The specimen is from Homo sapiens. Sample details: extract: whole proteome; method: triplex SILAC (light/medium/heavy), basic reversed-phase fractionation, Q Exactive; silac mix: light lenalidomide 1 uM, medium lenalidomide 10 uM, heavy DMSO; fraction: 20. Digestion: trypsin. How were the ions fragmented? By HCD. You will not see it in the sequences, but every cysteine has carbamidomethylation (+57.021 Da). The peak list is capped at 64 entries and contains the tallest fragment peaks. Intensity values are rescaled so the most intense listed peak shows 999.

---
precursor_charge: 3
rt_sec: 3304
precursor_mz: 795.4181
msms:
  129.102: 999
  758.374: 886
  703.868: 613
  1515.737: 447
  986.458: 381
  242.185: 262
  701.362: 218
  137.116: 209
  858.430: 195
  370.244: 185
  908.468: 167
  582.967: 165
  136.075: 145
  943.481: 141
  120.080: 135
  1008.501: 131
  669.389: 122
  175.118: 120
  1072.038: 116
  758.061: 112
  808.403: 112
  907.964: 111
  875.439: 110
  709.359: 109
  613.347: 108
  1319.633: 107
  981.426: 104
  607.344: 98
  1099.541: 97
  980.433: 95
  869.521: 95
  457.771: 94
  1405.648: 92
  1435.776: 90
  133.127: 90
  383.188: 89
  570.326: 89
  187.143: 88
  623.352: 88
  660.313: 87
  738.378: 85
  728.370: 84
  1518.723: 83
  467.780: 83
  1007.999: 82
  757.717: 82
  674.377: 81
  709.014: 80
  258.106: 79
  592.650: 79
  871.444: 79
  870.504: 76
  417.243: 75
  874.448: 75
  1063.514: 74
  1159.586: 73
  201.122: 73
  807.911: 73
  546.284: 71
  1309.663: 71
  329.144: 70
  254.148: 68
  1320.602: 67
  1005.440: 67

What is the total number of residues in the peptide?
It has 20 residues.

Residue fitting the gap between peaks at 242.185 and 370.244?
Delta = 128.059; match: glutamine (Q) (residue mass 128.059).

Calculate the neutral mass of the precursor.
2383.232 Da = 3 × (m/z − 1.00728).

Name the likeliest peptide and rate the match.
LKQEAVTVPVCEDQLKEIER
Reliability: 99%

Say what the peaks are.
- 175.118: y1
- 417.243: y3
- 546.284: y4
- 674.377: y5
- 1159.586: y9
- 1319.633: y10
- 660.313: y10^2
- 1515.737: y12
- 758.374: y12^2
- 807.911: y13^2
- 858.430: y14^2
- 907.964: y15^2
- 943.481: y16^2
- 1007.999: y17^2
- 1072.038: y18^2
- 757.717: y19^3
- 242.185: b2
- 370.244: b3
- 570.326: b5
- 669.389: b6
- 1063.514: y18-NH3^2
- 329.144: int. QEA
- 908.468: y15^2 iso1
- 1008.501: y17^2 iso1